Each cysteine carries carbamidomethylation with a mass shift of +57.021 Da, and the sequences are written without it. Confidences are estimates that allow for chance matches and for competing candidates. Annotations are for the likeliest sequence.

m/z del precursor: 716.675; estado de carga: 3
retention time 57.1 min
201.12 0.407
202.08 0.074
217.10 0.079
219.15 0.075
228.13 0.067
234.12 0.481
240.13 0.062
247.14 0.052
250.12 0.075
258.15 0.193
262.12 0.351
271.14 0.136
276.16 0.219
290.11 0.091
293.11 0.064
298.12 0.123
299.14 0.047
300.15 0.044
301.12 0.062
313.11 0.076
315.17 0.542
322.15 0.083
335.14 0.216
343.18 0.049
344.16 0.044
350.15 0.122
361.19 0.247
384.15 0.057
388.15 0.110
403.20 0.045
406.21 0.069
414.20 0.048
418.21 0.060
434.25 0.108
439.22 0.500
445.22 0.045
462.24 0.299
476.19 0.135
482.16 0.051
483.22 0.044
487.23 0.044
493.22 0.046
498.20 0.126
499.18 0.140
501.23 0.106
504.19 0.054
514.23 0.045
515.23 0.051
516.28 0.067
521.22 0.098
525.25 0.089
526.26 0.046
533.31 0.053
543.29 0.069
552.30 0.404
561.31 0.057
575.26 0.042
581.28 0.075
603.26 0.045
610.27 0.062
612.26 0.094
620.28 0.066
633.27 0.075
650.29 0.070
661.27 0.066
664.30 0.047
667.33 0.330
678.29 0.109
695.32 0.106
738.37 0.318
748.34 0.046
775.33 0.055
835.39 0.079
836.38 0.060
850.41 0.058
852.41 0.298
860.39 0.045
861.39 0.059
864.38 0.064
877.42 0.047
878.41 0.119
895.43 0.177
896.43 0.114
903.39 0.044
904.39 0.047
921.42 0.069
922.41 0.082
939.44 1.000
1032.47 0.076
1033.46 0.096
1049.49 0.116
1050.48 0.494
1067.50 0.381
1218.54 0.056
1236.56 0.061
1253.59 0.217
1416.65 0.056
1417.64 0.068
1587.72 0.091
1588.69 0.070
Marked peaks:
201.12 b(2)+
202.08 int. SN
219.15 int. FV-CO
228.13 int. IN
234.12 int. NF-CO
247.14 int. FV
258.15 y(2)-H2O+
262.12 int. NF
271.14 int. VGN
276.16 y(2)+
293.11 int. YE
300.15 int. ADL
301.12 int. NAD
315.17 b(3)+
322.15 int. YW-CO
335.14 int. GNY
350.15 int. YW
361.19 int. NFV
388.15 int. SNAD
414.20 int. NADL
418.21 int. NFVG
439.22 y(3)+
462.24 b(4)+
521.22 int. GNYW
525.25 y(9)-H2O++
533.31 a(5)+
543.29 b(5)-H2O+
552.30 y(4)+
561.31 b(5)+
667.33 y(5)+
738.37 y(6)+
835.39 y(7)-NH3+
852.41 y(7)+
877.42 b(8)-H2O+
878.41 b(8)-NH3+
895.43 b(8)+
922.41 y(8)-NH3+
939.44 y(8)+
1049.49 y(9)-H2O+
1050.48 y(9)-NH3+
1067.50 y(9)+
1236.56 y(10)-NH3+
1253.59 y(10)+
1416.65 y(11)+
1417.64 y(11)+ isotope
1587.72 y(13)+
Assignment: SINFVGNYWQSNADLYEK
Estimated probability: 0.99
Competing matches: none
Mods: none
Chemical formula: C98H138N24O31
Intensity explained: 71%
Bonds covered: 14 of 17
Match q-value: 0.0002
Protein: Arylphorin (LOC113516268, Q24995)
Taxon: Galleria mellonella
Neutral mass: 2147.003 Da

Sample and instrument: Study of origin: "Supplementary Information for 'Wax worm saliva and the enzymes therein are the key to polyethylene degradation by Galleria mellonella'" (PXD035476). Sample from Galleria mellonella. Sample conditions: material: saliva; time: larva; medium: beeswax. Peptides were generated by digestion with trypsin. The measurements were made on Q Exactive HF.